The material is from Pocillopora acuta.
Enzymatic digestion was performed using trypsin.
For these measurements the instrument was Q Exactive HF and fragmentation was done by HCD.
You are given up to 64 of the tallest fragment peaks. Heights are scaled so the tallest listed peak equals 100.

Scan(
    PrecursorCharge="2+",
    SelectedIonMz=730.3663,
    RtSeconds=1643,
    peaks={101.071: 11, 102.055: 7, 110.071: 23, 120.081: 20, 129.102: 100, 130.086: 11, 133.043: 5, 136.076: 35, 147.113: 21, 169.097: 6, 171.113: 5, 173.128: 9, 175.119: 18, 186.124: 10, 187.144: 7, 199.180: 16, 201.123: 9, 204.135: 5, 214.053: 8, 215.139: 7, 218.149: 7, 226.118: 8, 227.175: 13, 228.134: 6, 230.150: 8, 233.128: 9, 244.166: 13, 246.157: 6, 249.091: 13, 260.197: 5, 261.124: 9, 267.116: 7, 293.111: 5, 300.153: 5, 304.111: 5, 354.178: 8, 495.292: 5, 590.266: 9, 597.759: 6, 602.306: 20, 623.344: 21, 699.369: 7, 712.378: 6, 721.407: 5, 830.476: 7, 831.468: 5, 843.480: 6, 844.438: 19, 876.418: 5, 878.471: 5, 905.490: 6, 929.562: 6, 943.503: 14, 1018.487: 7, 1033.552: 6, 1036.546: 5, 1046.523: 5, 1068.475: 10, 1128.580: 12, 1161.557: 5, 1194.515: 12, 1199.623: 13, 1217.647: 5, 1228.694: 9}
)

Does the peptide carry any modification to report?
Yes, modified as follows: carbamidomethylation on C11.

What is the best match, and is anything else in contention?
YPAGQVIEPGC[+57.0215]IR
Confidence: strong

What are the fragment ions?
101.07 is Imm-Q, 102.06 is Imm-E, 133.04 is Imm-C(cam), 136.08 is Imm-Y, 175.12 is y1+, 226.12 is int(PAG), 233.13 is a2+, 261.12 is b2+, 354.18 is int(PAGQ), 602.31 is y5+, 844.44 is y7+, 943.50 is y8+, 1128.58 is y10+, 1199.62 is y11+

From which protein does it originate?
J domain-containing protein (pdam_00002568, A0A3M6TS14, Pocillopora damicornis), residues 239 to 251 (not unique: other genes encoding it, 1).

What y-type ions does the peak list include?
y1, y5, y7, y8, y10 and y11.

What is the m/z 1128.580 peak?
Peak m/z 1128.580 -> y10+: the last 10 residues (GQVIEPGCIR), charge 1+.